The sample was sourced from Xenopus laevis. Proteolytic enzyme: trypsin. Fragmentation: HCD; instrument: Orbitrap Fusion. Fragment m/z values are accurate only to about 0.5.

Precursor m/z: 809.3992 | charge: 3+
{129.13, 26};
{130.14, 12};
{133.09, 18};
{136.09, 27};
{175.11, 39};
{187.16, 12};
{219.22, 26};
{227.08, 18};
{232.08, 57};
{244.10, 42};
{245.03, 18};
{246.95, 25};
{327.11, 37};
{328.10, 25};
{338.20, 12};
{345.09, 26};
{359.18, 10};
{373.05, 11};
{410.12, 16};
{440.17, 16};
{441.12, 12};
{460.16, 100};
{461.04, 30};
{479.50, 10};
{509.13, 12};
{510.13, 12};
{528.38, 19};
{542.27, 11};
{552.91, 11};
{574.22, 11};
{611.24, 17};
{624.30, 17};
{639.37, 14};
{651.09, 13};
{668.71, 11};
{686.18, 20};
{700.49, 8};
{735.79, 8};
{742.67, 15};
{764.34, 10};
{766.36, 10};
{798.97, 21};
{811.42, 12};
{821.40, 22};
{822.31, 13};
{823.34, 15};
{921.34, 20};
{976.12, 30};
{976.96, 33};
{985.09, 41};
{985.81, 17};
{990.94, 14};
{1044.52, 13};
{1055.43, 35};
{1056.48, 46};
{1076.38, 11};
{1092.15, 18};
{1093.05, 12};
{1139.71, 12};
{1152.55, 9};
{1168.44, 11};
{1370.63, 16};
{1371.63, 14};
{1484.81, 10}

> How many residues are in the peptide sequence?
Residue count: 21.

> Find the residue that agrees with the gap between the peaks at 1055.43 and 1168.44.
The interval measures 113.01 and matches leucine or isoleucine (L/I), residue mass 113.08.

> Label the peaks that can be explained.
175.11 -> y1 +R, 338.20 -> y2 +Y, 764.34 -> y6, 821.40 -> y7 +G, 1055.43 -> y9 +PH, 528.38 -> y9++, 1168.44 -> y10 +L, 1370.63 -> y12 +SD, 742.67 -> y13++ +L, 798.97 -> y14++ +L, 921.34 -> y16++ +DE, 985.09 -> y17++ +Q, 1092.15 -> y19++ +TI, 244.10 -> b2 +DQ, 345.09 -> b3 +T, 1056.48 -> b9, 976.12 -> y17-H2O++, 227.08 -> b2-NH3, 327.11 -> b3-H2O, 440.17 -> b4-H2O, 686.18 -> b12++ or y12++, 823.34 -> b15-NH3++ or b15-H2O++, 136.09 -> Y immonium, 822.31 -> y7 13C

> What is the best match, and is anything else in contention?
DQTIQDELLSDLPHGPLSEYR
Match confidence: high, 99%
Could also be: none found

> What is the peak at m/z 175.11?
m/z 175.11 corresponds to y1, i.e. the last residue (R), charge 1+.

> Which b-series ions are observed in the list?
b2, b3 and b9.

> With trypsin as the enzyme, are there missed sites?
There are none.